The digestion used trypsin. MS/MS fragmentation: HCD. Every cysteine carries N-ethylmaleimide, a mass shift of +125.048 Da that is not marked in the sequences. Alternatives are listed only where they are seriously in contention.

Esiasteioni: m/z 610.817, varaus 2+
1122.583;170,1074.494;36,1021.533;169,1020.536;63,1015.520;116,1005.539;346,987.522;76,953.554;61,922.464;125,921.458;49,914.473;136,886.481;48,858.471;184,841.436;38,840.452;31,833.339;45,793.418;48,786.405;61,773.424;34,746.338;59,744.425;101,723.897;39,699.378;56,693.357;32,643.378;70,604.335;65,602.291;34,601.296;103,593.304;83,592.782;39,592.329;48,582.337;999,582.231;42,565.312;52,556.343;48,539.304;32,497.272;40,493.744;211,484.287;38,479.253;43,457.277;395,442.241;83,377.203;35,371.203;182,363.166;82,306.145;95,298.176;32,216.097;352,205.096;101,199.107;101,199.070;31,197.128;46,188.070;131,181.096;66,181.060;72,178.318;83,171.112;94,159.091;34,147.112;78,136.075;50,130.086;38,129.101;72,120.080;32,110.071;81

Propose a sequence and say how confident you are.
SQFNTSVPNVK [99%]

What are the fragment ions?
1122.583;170 [n/a],1074.494;36 [n/a],1021.533;169 [n/a],1020.536;63 [n/a],1015.520;116 [n/a],1005.539;346 [y9],987.522;76 [y9-H2O],953.554;61 [n/a],922.464;125 [n/a],921.458;49 [n/a],914.473;136 [n/a],886.481;48 [n/a],858.471;184 [y8],841.436;38 [y8-NH3],840.452;31 [y8-H2O],833.339;45 [n/a],793.418;48 [n/a],786.405;61 [n/a],773.424;34 [n/a],746.338;59 [b7-H2O],744.425;101 [y7],723.897;39 [n/a],699.378;56 [n/a],693.357;32 [n/a],643.378;70 [y6],604.335;65 [n/a],602.291;34 [n/a],601.296;103 [n/a],593.304;83 [n/a],592.782;39 [n/a],592.329;48 [n/a],582.337;999 [n/a],582.231;42 [n/a],565.312;52 [n/a],556.343;48 [y5],539.304;32 [n/a],497.272;40 [n/a],493.744;211 [n/a],484.287;38 [n/a],479.253;43 [n/a],457.277;395 [y4],442.241;83 [n/a],377.203;35 [n/a],371.203;182 [n/a],363.166;82 [b3],306.145;95 [n/a],298.176;32 [n/a],216.097;352 [b2],205.096;101 [n/a],199.107;101 [n/a],199.070;31 [b2-NH3],197.128;46 [n/a],188.070;131 [n/a],181.096;66 [n/a],181.060;72 [n/a],178.318;83 [n/a],171.112;94 [n/a],159.091;34 [n/a],147.112;78 [y1],136.075;50 [n/a],130.086;38 [y1-NH3],129.101;72 [y1-H2O],120.080;32 [imm(F)],110.071;81 [n/a]

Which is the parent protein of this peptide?
Dihydrolipoyl dehydrogenase (Rt10032_c10g4345, A0A511KIW0, Rhodotorula toruloides), residues 357 to 367 (shared; other genes: 3).

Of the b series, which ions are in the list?
b2 and b3.

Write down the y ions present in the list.
y1, y4, y5, y6, y7, y8 and y9.

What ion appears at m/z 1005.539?
m/z 1005.539 is assigned as y9, that is, the last 9 residues (FNTSVPNVK), charge 1+.